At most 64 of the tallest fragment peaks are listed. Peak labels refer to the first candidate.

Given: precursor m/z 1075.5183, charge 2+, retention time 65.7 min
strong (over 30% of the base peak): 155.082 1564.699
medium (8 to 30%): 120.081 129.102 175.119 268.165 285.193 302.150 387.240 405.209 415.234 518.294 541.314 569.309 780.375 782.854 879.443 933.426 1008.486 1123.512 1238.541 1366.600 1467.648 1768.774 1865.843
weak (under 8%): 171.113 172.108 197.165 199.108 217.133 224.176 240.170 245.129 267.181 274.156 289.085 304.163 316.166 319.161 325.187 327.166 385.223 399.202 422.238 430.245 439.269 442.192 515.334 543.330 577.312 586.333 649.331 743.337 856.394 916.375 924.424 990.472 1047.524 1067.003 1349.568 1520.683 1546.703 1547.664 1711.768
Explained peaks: y13 (1564.699); PG internal (155.082); PGF internal (302.150); y8 (1008.486); y13++ (782.854); y10 (1238.541); y9 (1123.512); y16++ (933.426); y16 (1865.843); y6 (780.375); y11 (1366.600); LPGF internal (415.234); y12 (1467.648); y4 (518.294); y7 (879.443); y1 (175.119); y3 (405.209); b2-NH3 (268.165); b2 (285.193); b5-NH3 (569.309); immonium F (120.081); y5 (649.331); y13-H2O (1546.703); PTQD internal (442.192); y13-NH3 (1547.664); y14++ (856.394); y14 (1711.768); PTQ internal (327.166); y11-NH3 (1349.568); y8-H2O (990.472); y2 (304.163); FP internal (245.129); b1 (172.108); b5 (586.333); precursor-NH3++ (1067.003); PGFP internal (399.202); b2-H2O (267.181); b4 (439.269); PT-CO internal (171.113); y16-H2O++ (924.424); FP-CO internal (217.133); PT internal (199.108); b4-NH3 (422.238)
Possible identities:
#1 [+43.0058]-KLPGFPTQDDEVMMLTER (confident, 99%)
Modified residues: carbamylation on the N-terminus
Cleavages seen: 16 of 17
Measured neutral mass: 2149.022 Da

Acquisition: The biological material was derived from Homo sapiens. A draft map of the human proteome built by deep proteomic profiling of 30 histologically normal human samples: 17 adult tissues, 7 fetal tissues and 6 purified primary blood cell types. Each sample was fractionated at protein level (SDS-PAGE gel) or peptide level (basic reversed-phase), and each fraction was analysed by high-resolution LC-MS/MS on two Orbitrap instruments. Enzymatic digestion was performed using trypsin. Fragmentation was done with HCD.